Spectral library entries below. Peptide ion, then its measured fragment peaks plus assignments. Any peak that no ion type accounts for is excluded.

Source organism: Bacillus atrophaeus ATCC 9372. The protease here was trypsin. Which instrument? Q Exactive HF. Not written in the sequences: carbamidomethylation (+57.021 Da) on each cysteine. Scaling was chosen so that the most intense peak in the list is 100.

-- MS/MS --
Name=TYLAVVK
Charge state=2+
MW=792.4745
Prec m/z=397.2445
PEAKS
72.081 / 15 "Imm-V"
74.061 / 17 "a1"
84.081 / 7 "Imm-K-NH3"
86.097 / 14 "Imm-L/I"
129.102 / 14 "y1-H2O"
130.086 / 6 "y1-NH3"
136.075 / 16 "Imm-Y"
147.113 / 18 "y1"
171.113 / 4 "internal AV"
185.128 / 7 "internal LA"
228.170 / 3 "y2-H2O"
237.123 / 100 "a2"
246.181 / 24 "y2"
249.159 / 3 "internal YL-CO"
265.117 / 15 "b2"
277.155 / 2 "internal YL"
284.196 / 20 "internal LAV"
345.250 / 7 "y3"
348.191 / 2 "internal YLA"
383.263 / 3 "internal LAVV"
416.285 / 11 "y4"
447.260 / 2 "internal YLAV"
529.370 / 33 "y5"
ID confidence: almost certain

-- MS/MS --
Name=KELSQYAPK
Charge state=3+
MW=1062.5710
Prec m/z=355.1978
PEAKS
84.045 / 57 "Imm-E-H2O"
84.081 / 100 "Imm-K-NH3"
86.097 / 67 "Imm-L/I"
101.071 / 14 "Imm-Q"
129.102 / 57 "y1-H2O"
130.086 / 10 "y1-NH3"
136.076 / 57 "Imm-Y"
147.113 / 27 "y1"
226.156 / 18 "y2-H2O"
240.134 / 14 "b2-H2O"
244.165 / 97 "y2"
258.146 / 10 "b2"
315.203 / 32 "y3"
353.218 / 9 "b3-H2O"
371.229 / 22 "b3"
440.250 / 13 "b4-H2O"
458.259 / 10 "b4"
478.266 / 20 "y4"
589.298 / 16 "y5-NH3"
ID confidence: almost certain